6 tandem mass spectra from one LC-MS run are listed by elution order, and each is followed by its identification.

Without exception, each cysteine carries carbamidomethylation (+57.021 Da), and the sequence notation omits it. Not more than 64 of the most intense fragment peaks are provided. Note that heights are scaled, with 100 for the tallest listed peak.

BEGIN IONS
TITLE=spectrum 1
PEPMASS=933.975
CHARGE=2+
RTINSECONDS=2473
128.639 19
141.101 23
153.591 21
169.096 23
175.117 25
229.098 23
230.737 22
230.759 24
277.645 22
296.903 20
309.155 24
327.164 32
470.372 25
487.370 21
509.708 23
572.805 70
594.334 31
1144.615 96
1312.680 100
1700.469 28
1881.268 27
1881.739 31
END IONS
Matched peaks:
y(1) +R: 175.117
y(5): 594.334
y(11): 1144.615
y(11)^2+: 572.805
y(13) +PA: 1312.680
b(2) +AP: 169.096
b(4) +AS: 327.164
b(4)-18: 309.155
a(2): 141.101
internal-PM: 229.098
Proposed peptides:
- APASPMPAPPPASTPPPQR, 90%
Molecular formula: C83H131N23O24S | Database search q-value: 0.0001 | Observed mass: 1865.935 Da

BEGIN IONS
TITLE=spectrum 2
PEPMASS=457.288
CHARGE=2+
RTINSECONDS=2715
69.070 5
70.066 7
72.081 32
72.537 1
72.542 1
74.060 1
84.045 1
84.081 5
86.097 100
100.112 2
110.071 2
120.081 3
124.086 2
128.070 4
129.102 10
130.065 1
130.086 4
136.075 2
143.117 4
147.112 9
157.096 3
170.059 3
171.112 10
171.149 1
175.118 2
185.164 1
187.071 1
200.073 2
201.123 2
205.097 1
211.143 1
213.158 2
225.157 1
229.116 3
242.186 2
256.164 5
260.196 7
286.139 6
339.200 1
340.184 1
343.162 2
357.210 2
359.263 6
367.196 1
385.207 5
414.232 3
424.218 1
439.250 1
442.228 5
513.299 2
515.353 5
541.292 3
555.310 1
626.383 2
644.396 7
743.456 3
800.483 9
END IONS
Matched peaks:
y(1) +K: 147.112
y(2) +I: 260.196
y(3) +V: 359.263
y(5) +GV: 515.353
y(6) +E: 644.396
y(7) +V: 743.456
y(8) +G: 800.483
b(2) +IG: 171.112
b(6): 555.310
y(1)-18: 129.102
y(1)-17: 130.086
y(6)-18: 626.383
a(2): 143.117
a(3): 242.186
internal-GV: 157.096
internal-VI-28: 185.164
internal-EG: 187.071
internal-VE-28: 201.123
internal-VI: 213.158
internal-VE: 229.116
internal-GVV: 256.164
internal-GVE: 286.139
internal-GVEG: 343.162
internal-VEGV: 385.207
imm(V): 72.081
imm(E-18): 84.045
imm(K-17): 84.081
imm(L/I): 86.097
Proposed peptides:
- IGVEGVVIK, 99%
Molecular formula: C42H76N10O12 | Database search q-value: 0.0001 | Observed mass: 912.561 Da

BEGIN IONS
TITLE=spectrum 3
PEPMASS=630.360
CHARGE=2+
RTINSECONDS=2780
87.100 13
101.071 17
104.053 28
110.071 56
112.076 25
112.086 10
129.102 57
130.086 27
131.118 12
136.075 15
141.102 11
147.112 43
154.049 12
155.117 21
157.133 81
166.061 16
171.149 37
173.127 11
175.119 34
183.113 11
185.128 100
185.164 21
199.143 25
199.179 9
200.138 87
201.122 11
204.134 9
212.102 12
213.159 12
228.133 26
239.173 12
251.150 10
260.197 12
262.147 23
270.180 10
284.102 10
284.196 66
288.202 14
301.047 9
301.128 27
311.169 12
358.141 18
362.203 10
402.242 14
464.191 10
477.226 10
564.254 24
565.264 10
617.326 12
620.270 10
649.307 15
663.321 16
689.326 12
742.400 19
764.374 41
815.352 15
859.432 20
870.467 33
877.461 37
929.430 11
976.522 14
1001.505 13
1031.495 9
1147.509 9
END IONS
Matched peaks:
y(1) +K: 147.112
y(4) +NTD: 477.226
y(5) +S: 564.254
y(6) +V: 663.321
y(7) +T: 764.374
y(8) +L: 877.461
y(9) +V: 976.522
b(2) +AI: 185.128
b(3) +V: 284.196
y(1)-18: 129.102
y(1)-17: 130.086
y(8)-18: 859.432
a(2): 157.133
Proposed peptides:
- AIVVLTVSNTDK, 99%
Molecular formula: C55H98N14O19 | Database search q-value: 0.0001 | Observed mass: 1258.705 Da

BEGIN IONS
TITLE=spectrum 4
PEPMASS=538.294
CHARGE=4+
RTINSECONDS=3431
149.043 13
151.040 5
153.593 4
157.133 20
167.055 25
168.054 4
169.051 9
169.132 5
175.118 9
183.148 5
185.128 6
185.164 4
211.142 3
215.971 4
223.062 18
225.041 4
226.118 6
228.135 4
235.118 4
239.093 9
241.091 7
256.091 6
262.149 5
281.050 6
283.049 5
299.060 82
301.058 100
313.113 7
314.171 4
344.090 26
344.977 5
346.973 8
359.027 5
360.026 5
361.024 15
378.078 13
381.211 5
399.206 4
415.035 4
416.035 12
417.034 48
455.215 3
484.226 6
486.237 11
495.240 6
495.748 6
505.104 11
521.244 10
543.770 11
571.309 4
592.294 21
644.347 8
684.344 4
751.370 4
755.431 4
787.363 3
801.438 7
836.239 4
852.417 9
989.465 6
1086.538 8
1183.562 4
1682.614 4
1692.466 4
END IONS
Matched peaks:
y(1) +R: 175.118
y(6): 751.370
y(7) +T: 852.417
y(8) +H: 989.465
y(8)^2+: 495.240
y(9) +P: 1086.538
y(9)^2+: 543.770
y(10)^2+ +P: 592.294
b(2) +AI: 185.128
b(7): 755.431
y(8)-18^2+: 486.237
a(2): 157.133
Proposed peptides:
- AIIDKDVVIPPHTEIGYNR, 90%
Molecular formula: C97H156N26O29 | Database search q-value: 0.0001 | Observed mass: 2149.147 Da

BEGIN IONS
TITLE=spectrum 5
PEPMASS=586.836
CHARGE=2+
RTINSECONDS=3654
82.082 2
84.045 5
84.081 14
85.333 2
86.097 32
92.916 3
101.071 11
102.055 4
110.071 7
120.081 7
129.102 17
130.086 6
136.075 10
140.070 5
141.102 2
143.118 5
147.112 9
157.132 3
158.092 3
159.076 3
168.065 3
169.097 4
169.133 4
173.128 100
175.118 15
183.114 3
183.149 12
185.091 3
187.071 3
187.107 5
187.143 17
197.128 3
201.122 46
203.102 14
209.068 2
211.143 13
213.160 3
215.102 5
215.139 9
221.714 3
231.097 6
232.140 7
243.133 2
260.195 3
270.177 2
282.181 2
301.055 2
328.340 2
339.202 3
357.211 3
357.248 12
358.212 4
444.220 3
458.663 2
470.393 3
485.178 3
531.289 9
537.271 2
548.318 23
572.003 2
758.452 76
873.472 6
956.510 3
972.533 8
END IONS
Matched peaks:
y(1) +R: 175.118
y(4) +PLY: 548.318
y(6) +PL: 758.452
y(7) +D: 873.472
b(2) +TV: 201.122
y(1)-17: 158.092
y(4)-17: 531.289
b(2)-18: 183.114
b(3)-18: 282.181
a(2): 173.128
internal-PL-28: 183.149
internal-VD-28: 187.107
internal-PL: 211.143
internal-VD: 215.102
imm(L/I): 86.097
imm(Y): 136.075
Proposed peptides:
- TVVDPLPLYR, 99%
Molecular formula: C55H89N13O15 | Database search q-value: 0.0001 | Observed mass: 1171.657 Da

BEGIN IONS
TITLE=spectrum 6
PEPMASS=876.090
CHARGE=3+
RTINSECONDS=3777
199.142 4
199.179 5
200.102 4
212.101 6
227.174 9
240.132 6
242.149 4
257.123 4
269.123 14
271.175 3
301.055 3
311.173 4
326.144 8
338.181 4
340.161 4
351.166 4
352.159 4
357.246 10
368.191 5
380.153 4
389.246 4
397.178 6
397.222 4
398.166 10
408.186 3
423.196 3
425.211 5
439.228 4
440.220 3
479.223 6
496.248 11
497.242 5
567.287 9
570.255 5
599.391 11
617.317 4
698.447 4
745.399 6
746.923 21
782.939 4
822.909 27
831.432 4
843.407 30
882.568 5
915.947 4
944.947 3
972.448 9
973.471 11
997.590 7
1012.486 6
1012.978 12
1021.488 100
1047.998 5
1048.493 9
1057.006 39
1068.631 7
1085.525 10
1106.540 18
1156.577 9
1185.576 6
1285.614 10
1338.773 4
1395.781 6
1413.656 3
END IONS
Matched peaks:
y(6): 745.399
y(14)^2+: 822.909
y(16)^2+ +GE: 915.947
y(19)^2+ +PGG: 1021.488
y(20)^2+ +A: 1057.006
y(21)^2+ +V: 1106.540
y(23)^2+ +GT: 1185.576
b(3) +GAQ: 257.123
y(19)-18^2+: 1012.486
y(19)-17^2+: 1012.978
y(20)-18^2+: 1047.998
y(20)-17^2+: 1048.493
b(5)-18: 397.178
b(5)-17: 398.166
b(6)-18: 496.248
b(7)-18: 567.287
internal-AQ: 200.102
internal-PGG: 212.101
internal-PGGG: 269.123
Proposed peptides:
- GAQGTVAPGGGEPSMGEEIRPLTQMR, 90%
Molecular formula: C108H180N34O38S2 | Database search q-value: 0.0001 | Observed mass: 2625.248 Da

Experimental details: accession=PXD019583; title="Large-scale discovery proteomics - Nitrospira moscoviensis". Species sampled: Nitrospira moscoviensis. The sample: run type: fraction series; strain: M-1; genome: NZ_CP011801.1; material: cells; medium: NOB mineral salts medium with nitrite; setting: membrane bioreactor, steady state; extract: soluble protein fraction, high pH reversed-phase fractionated; fraction: high pH fraction 4. Protease for the digest: trypsin. Mass spectrometer: Q Exactive.